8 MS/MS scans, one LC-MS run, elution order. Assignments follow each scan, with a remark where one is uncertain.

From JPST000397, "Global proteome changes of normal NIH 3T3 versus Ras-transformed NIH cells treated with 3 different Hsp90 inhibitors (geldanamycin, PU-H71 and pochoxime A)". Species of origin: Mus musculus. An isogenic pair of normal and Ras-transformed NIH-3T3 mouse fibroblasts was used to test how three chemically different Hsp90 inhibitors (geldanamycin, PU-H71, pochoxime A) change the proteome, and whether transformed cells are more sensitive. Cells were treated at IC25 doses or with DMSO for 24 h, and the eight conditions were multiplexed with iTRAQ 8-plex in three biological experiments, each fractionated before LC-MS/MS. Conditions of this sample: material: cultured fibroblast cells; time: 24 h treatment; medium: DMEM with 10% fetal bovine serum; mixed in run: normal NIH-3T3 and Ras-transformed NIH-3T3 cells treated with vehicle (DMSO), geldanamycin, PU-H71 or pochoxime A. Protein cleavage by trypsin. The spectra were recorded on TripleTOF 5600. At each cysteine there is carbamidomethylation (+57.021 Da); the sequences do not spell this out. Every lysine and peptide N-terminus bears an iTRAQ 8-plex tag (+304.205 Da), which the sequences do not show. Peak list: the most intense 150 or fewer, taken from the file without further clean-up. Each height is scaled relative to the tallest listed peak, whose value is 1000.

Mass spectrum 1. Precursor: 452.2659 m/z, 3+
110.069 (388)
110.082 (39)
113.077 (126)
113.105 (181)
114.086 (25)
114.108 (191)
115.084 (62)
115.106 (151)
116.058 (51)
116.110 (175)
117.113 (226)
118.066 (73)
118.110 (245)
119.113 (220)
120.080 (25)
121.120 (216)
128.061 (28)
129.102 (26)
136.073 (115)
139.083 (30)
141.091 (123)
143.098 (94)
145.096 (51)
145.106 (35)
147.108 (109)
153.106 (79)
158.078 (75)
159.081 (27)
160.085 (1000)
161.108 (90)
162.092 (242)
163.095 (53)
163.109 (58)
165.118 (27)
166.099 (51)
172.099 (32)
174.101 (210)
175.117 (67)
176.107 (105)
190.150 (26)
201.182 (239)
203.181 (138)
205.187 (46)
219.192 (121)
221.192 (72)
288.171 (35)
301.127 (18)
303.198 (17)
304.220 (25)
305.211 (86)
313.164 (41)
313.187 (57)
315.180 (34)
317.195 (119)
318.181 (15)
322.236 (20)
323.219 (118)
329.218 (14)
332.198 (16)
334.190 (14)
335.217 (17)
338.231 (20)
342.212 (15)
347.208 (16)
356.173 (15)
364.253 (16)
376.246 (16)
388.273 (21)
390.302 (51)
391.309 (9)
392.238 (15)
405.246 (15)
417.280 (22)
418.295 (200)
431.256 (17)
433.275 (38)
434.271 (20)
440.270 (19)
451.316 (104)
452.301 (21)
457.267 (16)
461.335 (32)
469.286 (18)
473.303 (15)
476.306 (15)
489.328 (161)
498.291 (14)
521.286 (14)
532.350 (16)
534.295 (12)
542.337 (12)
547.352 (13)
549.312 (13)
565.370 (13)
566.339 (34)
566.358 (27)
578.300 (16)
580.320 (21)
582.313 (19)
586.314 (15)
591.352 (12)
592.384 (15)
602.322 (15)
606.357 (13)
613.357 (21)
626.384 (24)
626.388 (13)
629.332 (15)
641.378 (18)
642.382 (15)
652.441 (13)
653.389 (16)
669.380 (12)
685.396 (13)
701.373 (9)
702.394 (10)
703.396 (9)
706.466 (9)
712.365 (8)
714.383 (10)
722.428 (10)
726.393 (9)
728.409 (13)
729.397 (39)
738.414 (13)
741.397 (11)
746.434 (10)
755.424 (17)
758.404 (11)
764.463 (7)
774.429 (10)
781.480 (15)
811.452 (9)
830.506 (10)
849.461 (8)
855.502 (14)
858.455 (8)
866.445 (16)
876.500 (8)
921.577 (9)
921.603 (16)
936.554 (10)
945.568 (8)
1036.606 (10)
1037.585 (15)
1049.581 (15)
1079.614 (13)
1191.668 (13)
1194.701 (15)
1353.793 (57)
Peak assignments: no ion series assigned
First choice: no confident match

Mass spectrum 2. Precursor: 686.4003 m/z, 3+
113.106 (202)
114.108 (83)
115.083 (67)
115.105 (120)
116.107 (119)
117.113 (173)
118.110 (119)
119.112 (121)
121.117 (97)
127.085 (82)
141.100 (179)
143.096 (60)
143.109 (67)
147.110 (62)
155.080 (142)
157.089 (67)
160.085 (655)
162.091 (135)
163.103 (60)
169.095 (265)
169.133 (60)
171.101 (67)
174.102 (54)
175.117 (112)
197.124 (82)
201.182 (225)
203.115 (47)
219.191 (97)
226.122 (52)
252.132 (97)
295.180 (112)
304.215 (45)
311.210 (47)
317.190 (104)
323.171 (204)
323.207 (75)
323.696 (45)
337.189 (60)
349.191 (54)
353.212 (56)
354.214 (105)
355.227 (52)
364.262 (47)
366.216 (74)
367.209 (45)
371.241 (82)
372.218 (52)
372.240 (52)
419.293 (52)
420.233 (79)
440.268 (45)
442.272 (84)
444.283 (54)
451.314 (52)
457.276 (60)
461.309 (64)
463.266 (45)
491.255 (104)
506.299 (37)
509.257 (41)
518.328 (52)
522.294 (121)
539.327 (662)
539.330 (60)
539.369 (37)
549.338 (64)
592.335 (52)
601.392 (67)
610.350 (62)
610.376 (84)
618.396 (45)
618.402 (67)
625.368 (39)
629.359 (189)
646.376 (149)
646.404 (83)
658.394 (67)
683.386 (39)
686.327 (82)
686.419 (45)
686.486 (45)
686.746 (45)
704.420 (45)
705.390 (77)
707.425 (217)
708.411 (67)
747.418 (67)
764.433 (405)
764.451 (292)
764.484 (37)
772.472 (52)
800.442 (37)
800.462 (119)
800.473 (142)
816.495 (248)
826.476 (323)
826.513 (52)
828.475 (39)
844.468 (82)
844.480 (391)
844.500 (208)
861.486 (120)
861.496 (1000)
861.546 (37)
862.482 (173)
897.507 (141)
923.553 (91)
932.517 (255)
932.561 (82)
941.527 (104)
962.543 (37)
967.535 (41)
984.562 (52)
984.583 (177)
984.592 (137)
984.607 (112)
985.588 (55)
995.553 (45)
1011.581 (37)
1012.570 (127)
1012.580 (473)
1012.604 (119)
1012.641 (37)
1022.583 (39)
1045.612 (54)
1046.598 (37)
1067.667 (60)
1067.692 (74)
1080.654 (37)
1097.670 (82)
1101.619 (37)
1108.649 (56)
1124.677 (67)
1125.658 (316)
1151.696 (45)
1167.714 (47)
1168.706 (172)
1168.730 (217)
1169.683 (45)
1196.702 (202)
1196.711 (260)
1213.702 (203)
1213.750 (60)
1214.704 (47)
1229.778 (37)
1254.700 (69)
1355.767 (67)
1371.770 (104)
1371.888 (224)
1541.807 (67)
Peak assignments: 175.117 = y_1, 371.241 = y_3, 442.272 = y_4, 539.330 = y_5, 610.376 = y_6, 707.425 = y_7, 354.214 = y_7++, 764.433 = y_8, 861.496 = y_9, 932.517 = y_10, 1045.612 = y_11, 1213.702 = y_13, 461.309 = b_1, 518.328 = b_2, 646.404 = b_3, 323.696 = b_3++, 844.500 = b_5, 941.527 = b_6, 1012.580 = b_7, 1125.658 = b_8, 1196.702 = b_9, 522.294 = y_5-NH3, 747.418 = y_8-NH3, 844.468 = y_9-NH3, 629.359 = b_3-NH3, 826.476 = b_5-H2O, 923.553 = b_6-H2O, 995.553 = b_7-NH3, 1108.649 = b_8-NH3, 618.402 = a_3, 816.495 = a_5, 984.583 = a_7, 1097.670 = a_8, 1168.706 = a_9, 252.132 = int. PGP, 323.171 = int. APGP, 113.106 = tag reporter, 114.108 = tag reporter, 115.105 = tag reporter, 116.107 = tag reporter, 117.113 = tag reporter, 118.110 = tag reporter, 119.112 = tag reporter, 121.117 = tag reporter, 985.588 = a_7 iso1, 1214.704 = y_13 iso1
First choice: RGQPTPALAPGPAPAPVR
ID confidence: secure
Matched intensity: 43%; Protein match: DnaJ homolog subfamily B member 6 (Dnajb6, O54946); Protein positions: 246-263

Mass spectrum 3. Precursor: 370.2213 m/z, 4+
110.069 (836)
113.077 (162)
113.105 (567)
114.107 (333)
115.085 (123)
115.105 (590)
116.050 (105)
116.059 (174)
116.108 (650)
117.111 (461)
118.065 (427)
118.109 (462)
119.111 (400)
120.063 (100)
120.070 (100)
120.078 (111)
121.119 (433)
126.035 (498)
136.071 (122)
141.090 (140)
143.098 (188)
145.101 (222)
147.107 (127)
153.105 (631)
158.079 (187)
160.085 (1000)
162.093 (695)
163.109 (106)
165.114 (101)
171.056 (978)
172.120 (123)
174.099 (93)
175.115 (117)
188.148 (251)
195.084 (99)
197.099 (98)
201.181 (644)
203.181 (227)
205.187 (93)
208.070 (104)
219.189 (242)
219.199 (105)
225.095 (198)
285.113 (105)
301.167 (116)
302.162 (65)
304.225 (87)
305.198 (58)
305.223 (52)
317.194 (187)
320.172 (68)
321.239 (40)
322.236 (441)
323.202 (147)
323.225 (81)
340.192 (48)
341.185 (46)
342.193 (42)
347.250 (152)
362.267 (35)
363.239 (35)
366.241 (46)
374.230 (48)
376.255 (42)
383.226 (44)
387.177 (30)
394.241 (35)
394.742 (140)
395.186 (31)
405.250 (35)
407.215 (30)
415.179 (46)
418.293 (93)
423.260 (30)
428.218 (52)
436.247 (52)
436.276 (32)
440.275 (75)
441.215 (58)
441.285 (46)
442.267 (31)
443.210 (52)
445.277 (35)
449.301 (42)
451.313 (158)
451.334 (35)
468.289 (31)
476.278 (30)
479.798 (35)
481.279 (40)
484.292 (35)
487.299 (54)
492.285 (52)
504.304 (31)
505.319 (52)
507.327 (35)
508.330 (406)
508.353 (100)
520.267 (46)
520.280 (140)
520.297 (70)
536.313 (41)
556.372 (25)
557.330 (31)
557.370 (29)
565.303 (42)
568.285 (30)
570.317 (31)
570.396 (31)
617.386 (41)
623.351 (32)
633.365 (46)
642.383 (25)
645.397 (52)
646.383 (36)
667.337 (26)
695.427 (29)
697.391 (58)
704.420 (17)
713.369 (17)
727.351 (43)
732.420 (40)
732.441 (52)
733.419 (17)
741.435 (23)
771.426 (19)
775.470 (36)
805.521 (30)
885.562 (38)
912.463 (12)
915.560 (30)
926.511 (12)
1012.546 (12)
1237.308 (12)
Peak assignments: no ion series assigned
First choice: no peptide assigned

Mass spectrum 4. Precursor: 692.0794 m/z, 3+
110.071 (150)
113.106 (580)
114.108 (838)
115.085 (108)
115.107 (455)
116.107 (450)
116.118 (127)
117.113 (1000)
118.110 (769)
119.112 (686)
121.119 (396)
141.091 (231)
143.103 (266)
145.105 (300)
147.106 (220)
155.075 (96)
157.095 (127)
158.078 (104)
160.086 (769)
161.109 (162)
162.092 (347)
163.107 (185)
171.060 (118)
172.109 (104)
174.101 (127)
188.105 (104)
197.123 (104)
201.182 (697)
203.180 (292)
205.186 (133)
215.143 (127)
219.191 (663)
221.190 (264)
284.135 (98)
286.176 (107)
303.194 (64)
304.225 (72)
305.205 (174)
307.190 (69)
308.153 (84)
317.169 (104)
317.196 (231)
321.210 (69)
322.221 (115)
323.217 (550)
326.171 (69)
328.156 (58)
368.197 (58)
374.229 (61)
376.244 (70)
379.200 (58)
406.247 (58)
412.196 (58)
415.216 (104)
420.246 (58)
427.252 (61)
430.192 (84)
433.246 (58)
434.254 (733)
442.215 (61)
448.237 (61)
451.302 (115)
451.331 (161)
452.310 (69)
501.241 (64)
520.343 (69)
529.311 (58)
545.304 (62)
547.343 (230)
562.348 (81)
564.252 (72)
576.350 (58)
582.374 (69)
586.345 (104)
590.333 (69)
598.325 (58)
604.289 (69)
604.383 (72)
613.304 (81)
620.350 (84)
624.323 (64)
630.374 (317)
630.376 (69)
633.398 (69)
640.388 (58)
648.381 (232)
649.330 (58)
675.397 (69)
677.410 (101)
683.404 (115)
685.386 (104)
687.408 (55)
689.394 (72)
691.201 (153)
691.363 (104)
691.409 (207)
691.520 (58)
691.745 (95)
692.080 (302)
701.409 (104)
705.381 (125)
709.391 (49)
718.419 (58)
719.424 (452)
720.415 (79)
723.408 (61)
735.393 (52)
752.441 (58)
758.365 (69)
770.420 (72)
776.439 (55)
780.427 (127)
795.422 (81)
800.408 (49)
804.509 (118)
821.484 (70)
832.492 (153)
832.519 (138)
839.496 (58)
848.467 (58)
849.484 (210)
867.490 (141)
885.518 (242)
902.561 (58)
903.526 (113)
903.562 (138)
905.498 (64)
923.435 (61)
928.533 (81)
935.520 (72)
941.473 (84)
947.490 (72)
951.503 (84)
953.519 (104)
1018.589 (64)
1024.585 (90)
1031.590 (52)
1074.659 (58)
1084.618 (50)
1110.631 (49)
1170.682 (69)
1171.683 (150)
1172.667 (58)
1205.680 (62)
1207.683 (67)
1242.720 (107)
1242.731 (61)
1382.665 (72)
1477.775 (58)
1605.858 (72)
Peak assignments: no ion series assigned
First choice: not identified

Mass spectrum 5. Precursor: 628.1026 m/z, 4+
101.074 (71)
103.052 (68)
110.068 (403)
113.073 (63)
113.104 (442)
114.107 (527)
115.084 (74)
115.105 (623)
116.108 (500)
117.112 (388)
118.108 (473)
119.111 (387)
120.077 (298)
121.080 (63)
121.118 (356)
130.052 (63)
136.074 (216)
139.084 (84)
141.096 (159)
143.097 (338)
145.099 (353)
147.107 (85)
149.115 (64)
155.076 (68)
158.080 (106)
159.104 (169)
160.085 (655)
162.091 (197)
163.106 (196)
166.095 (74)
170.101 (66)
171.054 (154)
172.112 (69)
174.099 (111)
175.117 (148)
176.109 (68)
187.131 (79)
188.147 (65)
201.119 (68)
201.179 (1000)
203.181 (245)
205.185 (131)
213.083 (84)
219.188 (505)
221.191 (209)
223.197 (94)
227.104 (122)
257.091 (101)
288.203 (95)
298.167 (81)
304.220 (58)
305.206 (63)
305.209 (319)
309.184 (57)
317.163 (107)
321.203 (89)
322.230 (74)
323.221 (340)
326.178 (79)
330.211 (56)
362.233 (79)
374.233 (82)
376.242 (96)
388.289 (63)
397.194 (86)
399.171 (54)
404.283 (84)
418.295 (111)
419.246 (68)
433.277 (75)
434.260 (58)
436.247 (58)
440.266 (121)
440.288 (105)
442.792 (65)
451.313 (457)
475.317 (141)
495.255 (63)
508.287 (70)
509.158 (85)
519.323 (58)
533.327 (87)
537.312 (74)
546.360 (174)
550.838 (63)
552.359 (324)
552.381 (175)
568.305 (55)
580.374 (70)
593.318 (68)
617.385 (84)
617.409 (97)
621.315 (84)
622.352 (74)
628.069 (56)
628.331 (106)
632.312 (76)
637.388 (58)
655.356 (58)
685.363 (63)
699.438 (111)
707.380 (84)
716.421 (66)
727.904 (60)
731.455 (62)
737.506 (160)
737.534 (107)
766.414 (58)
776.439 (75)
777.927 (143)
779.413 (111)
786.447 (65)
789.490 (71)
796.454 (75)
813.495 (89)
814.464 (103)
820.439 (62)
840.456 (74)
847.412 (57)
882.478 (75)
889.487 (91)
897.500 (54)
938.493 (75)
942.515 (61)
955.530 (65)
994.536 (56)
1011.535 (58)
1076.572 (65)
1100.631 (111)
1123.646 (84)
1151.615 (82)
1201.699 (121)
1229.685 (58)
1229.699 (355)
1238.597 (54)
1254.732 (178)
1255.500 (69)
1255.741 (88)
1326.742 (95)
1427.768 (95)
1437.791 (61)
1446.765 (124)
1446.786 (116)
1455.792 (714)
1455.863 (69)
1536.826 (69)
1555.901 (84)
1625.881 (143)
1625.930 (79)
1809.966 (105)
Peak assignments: 451.313 = y_1, 552.359 = y_2, 699.438 = y_3, 955.530 = y_6, 737.506 = b_1, 442.792 = b_2++, 1100.631 = b_4, 1229.699 = b_5, 1326.742 = b_6, 1455.792 = b_7, 777.927 = b_8++, 1625.881 = b_9, 796.454 = y_4-NH3, 655.356 = b_6-NH3++, 1437.791 = b_7-H2O, 1536.826 = b_8-H2O, 840.456 = b_10-NH3++, 1201.699 = a_5, 305.209 = cleaved tag, 113.104 = tag reporter, 114.107 = tag reporter, 115.105 = tag reporter, 116.108 = tag reporter, 117.112 = tag reporter, 118.108 = tag reporter, 119.111 = tag reporter, 121.118 = tag reporter
First choice: KFSEEPEVAANFTK
ID confidence: probable
Matched intensity: 34%; Protein match: Nucleolar protein 56 (Nop56, Q9D6Z1); Protein positions: 552-565

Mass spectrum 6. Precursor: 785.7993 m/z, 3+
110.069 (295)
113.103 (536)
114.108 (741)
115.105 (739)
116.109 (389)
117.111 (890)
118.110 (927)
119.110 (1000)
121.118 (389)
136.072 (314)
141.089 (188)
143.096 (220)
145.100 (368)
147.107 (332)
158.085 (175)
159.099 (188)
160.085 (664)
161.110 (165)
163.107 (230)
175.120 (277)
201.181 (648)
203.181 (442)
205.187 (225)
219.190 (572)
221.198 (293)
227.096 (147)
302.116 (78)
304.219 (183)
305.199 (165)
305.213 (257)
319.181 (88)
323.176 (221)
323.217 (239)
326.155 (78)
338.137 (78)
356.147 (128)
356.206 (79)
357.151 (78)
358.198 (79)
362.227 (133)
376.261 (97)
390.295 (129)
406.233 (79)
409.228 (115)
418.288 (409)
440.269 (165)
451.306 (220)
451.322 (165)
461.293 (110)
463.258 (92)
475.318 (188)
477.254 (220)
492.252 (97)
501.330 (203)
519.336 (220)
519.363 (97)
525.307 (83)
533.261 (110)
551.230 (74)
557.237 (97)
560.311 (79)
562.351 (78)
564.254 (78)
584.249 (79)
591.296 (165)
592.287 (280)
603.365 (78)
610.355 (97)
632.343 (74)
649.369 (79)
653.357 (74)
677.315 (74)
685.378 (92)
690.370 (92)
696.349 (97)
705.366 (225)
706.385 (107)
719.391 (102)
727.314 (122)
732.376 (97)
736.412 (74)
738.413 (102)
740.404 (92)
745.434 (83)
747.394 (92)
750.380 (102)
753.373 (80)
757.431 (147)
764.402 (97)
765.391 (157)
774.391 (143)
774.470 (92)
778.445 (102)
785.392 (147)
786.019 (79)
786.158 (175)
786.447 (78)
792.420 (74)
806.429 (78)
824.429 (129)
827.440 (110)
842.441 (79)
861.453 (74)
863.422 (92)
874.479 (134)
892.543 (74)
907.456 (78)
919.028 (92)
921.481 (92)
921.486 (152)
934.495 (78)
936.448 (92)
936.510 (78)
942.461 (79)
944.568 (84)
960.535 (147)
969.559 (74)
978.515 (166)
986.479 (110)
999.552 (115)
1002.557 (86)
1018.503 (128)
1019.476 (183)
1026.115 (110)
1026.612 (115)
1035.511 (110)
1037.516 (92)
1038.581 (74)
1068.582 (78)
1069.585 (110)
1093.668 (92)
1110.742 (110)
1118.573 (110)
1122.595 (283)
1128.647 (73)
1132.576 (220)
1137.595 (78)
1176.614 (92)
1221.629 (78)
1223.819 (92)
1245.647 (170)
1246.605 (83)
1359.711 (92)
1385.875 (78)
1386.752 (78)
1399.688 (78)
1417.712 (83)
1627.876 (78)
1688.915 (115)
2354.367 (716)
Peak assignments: 451.322 = y_1, 1110.742 = y_4, 1223.819 = y_5, 919.028 = y_10++, 969.559 = y_11++, 418.288 = b_1, 519.336 = b_2, 745.434 = b_4, 874.479 = b_5, 1132.576 = b_7, 1245.647 = b_8, 960.535 = y_11-H2O++, 501.330 = b_2-H2O, 390.295 = a_1, 305.213 = cleaved tag, 113.103 = tag reporter, 114.108 = tag reporter, 115.105 = tag reporter, 116.109 = tag reporter, 117.111 = tag reporter, 118.110 = tag reporter, 119.110 = tag reporter, 121.118 = tag reporter
First choice: LTPEEEEILNKK
ID confidence: probable
Matched intensity: 31%; Protein match: Small ribosomal subunit protein eS8 (Rps8, P62242); Protein positions: 129-140

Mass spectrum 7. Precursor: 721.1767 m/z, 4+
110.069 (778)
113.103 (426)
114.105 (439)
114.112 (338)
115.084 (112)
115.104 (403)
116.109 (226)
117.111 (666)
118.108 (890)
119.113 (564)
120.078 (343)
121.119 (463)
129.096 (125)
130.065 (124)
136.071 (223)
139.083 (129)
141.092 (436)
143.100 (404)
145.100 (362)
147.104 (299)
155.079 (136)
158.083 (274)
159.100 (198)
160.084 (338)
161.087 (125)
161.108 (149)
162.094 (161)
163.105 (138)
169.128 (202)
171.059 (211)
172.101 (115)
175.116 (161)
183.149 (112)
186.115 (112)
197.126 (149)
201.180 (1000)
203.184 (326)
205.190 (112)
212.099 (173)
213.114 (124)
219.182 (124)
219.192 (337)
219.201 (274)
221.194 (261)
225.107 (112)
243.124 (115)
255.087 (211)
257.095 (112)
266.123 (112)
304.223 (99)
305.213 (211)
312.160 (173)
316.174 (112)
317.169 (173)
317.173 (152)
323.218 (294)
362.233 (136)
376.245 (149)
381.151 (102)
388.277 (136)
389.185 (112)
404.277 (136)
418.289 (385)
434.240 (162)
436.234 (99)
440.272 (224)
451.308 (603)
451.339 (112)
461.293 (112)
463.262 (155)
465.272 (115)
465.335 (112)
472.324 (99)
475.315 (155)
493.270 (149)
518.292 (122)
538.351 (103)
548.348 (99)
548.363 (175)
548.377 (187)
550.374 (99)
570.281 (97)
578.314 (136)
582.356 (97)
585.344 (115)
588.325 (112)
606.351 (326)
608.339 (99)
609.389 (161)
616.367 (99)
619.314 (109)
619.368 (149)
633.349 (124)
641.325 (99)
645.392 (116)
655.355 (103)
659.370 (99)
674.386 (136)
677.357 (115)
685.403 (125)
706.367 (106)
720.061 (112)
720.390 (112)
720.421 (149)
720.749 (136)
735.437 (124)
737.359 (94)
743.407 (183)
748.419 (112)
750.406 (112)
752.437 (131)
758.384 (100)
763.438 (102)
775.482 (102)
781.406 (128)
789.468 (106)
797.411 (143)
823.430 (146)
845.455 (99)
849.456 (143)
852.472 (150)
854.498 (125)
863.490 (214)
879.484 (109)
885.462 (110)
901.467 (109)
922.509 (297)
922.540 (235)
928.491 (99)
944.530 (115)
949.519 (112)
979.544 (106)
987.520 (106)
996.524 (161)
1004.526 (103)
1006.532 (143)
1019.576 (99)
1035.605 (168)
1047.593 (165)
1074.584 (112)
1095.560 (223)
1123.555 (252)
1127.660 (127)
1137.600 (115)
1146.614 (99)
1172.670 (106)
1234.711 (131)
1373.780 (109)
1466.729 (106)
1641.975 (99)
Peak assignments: no ion series assigned
First choice: unassigned

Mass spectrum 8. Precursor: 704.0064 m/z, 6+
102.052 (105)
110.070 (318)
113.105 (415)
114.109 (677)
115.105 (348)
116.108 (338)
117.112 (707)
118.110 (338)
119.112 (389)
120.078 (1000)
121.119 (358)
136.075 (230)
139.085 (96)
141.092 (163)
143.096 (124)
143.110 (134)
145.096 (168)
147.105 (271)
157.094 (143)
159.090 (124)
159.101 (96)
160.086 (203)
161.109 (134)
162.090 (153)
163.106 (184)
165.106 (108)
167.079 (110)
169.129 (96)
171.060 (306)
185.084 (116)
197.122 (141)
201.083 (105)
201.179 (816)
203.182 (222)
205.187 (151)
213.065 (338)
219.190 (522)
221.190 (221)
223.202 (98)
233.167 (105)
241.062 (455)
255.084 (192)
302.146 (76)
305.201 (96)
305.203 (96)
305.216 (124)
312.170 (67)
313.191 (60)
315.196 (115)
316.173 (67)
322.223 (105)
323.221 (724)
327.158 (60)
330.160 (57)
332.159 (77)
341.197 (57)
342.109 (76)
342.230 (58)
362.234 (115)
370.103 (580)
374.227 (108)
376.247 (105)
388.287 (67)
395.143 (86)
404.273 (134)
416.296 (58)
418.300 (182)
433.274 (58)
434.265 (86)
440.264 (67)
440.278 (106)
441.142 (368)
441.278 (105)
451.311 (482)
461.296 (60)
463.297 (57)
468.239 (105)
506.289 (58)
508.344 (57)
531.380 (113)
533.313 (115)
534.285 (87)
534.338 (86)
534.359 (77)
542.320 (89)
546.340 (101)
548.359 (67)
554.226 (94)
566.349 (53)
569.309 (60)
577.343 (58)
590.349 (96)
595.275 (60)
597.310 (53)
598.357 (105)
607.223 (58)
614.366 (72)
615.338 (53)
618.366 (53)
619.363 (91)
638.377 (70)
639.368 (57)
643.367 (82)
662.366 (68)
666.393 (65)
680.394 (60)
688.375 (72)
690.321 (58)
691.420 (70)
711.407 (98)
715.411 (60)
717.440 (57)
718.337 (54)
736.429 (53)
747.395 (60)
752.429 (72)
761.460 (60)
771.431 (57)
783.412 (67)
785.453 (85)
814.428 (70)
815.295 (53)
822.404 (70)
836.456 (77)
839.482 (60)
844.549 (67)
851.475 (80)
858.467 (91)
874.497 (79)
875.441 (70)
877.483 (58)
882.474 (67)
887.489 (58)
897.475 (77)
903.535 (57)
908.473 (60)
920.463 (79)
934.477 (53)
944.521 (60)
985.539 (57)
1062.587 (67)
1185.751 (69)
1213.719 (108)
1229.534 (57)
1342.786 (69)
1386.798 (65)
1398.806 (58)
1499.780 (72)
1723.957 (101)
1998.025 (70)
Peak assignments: no ion series assigned
First choice: no reliable match